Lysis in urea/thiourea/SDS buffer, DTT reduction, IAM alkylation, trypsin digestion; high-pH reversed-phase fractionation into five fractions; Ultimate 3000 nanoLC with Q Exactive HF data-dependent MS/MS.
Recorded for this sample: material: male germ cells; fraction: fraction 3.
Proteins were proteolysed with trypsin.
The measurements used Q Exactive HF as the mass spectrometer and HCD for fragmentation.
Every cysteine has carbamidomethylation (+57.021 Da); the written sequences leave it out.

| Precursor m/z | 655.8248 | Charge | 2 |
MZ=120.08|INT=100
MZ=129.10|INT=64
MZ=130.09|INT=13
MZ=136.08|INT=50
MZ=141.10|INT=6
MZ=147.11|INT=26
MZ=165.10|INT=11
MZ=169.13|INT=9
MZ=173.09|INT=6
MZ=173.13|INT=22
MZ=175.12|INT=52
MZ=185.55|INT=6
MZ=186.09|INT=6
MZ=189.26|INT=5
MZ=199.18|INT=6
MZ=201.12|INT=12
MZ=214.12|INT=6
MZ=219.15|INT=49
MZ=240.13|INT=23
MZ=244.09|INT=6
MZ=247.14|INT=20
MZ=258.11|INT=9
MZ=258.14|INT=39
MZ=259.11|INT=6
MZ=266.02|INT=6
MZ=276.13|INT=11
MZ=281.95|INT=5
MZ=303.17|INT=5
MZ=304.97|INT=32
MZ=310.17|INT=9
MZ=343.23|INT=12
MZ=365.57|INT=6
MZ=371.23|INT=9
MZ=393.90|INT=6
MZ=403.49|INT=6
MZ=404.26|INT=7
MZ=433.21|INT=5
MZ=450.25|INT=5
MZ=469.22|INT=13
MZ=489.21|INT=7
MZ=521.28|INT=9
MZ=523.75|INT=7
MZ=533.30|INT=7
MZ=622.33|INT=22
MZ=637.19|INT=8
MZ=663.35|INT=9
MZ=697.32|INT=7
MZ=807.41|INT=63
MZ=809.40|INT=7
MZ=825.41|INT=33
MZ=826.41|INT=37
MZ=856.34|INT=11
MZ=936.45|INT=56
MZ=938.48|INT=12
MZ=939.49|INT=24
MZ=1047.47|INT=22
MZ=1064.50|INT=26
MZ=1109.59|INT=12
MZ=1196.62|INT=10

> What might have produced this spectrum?
VFQEGQTAFQR
Estimated confidence: 99%

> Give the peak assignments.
[(120.08, "immonium F"), (807.41, "y7"), (936.45, "y8"), (175.12, "y1"), (219.15, "a2"), (1064.50, "y9"), (1047.47, "y9-NH3"), (622.33, "y5"), (247.14, "b2"), (276.13, "int(FQ)"), (521.28, "y4"), (523.75, "y9-H2O(2+)"), (173.09, "int(TA)"), (186.09, "int(GQ)"), (450.25, "y3"), (433.21, "y3-NH3"), (303.17, "y2")]